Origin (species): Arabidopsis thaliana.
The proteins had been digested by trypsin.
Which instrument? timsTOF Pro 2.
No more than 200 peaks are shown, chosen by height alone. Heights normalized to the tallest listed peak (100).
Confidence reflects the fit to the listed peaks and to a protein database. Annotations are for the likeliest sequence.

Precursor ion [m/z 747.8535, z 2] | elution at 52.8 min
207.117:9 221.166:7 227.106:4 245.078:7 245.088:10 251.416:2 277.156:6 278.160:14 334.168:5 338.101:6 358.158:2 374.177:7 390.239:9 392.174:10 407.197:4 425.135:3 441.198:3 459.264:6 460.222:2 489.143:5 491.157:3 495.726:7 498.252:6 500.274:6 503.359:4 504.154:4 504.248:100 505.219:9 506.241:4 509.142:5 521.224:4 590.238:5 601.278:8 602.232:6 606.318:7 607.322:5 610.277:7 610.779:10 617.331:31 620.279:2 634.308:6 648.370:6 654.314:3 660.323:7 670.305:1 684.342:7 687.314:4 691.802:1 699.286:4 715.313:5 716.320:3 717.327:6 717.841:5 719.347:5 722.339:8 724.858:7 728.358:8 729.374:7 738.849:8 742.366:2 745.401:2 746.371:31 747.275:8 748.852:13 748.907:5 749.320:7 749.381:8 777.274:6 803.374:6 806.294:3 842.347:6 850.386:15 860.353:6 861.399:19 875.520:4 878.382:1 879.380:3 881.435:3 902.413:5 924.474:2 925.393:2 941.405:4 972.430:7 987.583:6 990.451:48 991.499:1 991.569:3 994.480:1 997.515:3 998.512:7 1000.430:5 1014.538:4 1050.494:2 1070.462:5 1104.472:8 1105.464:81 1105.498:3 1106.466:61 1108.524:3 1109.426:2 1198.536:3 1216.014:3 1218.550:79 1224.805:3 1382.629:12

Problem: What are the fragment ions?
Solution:
407.197  y3
504.248  y4
617.331  y5
861.399  y7
990.451  y8
495.726  y8(2+)
1105.464  y9
1218.550  y10
277.156  b2
390.239  b3
634.308  b5
878.382  b7
728.358  y6-18
972.430  y8-18
601.278  y10-17(2+)
860.353  b7-18
850.386  a7
738.849  parent-18(2+)
245.078  int(DE)
358.158  int(LDE)
489.143  int(DEDE)
521.224  int(YLDE)
1106.466  y9+i

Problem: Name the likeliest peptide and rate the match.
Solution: LYLDEDELPEMK, 99%

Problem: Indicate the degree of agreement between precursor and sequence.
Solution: The theoretical value, m/z 747.8553, yields a relative error of -2.4 ppm.

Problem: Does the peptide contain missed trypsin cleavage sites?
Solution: Count: 0.

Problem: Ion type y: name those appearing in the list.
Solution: y3, y4, y5, y7, y8, y9 and y10.

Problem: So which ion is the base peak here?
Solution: m/z: 504.248 | Ion: y4 | Description: the last 4 residues (PEMK), charge 1+